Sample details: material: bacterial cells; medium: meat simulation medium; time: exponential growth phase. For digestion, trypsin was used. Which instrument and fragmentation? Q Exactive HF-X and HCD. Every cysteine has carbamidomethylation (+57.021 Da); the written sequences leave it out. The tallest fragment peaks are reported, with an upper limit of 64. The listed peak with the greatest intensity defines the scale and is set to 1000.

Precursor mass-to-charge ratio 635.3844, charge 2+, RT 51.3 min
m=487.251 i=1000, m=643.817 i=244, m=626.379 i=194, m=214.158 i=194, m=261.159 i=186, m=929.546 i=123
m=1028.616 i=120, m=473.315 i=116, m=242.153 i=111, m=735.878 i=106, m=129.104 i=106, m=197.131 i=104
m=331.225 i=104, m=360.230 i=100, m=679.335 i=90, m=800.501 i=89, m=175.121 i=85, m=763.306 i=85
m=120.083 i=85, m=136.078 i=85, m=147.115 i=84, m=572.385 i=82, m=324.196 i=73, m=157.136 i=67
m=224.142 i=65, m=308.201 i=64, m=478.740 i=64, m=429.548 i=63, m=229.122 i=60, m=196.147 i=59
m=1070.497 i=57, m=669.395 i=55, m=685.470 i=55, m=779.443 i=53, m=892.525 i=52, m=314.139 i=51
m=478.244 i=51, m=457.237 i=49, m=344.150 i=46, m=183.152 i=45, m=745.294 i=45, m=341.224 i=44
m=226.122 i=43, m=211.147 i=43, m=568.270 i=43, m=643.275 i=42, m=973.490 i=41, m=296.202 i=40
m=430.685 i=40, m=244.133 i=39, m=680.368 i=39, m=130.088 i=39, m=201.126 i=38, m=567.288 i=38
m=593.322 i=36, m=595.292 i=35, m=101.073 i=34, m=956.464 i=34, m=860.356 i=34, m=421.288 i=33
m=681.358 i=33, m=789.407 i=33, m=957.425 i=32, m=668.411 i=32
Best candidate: QLVEDIVLVNK, firm, 99%
Elemental formula: C57H100N14O18; Calculated mass: 1268.7340 Da; Precursor error: +15.9 ppm; Explained intensity: 41%; Cleavages seen: 9 of 10; Neutral mass: 1268.754 Da; Residues the ladder does not order: Q1-L2
Ion assignments: a1 = 101.073, y1-H2O = 129.104, y1-NH3 = 130.088, y1 = 147.115, a2 = 214.158, b2-H2O = 224.142, b2 = 242.153, y2-NH3 = 244.133, y2 = 261.159, b3-NH3 = 324.196, b3 = 341.224, int(VED) = 344.150, y3 = 360.230, int(LVED) = 457.237, y4 = 473.315, b5-H2O = 567.288, b5-NH3 = 568.270, y5 = 572.385, precursor-H2O²⁺ = 626.379, b6-H2O = 680.368, b6-NH3 = 681.358, y6 = 685.470, b7-H2O = 779.443, y7 = 800.501, b8-H2O = 892.525, y8 = 929.546, y9 = 1028.616